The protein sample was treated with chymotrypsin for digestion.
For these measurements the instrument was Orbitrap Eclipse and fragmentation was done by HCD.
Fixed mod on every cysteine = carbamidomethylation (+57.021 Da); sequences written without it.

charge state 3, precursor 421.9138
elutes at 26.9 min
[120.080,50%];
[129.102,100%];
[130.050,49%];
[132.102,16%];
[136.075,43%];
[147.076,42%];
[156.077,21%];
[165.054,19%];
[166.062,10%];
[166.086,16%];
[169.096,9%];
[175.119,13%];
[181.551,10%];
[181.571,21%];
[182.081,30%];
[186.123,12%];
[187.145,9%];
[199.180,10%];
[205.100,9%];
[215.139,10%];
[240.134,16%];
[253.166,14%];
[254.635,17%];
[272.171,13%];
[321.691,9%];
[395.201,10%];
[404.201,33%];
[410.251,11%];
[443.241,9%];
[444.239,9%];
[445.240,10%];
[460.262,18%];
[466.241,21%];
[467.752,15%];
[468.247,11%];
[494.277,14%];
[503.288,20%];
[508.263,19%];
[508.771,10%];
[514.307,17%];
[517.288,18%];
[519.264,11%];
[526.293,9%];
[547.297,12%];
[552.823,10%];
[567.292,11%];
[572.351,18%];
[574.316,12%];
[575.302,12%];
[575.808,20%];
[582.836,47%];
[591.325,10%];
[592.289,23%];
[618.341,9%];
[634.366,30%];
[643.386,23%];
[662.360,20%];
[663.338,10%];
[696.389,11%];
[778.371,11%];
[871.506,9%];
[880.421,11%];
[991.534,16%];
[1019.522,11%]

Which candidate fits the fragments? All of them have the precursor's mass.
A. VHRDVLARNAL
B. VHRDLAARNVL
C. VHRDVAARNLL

Answer: B

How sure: probable
Peak assignments: 132.102 = y(1) | 254.635 = b(4)^2+ | 460.262 = b(8)^2+ | 508.263 = b(4) | 508.771 = b(9)-NH3^2+ | 514.307 = y(9)^2+ | 517.288 = b(9)^2+ | 572.351 = y(5) | 574.316 = y(10)-NH3^2+ | 582.836 = y(10)^2+ | 643.386 = y(6) | 871.506 = y(8)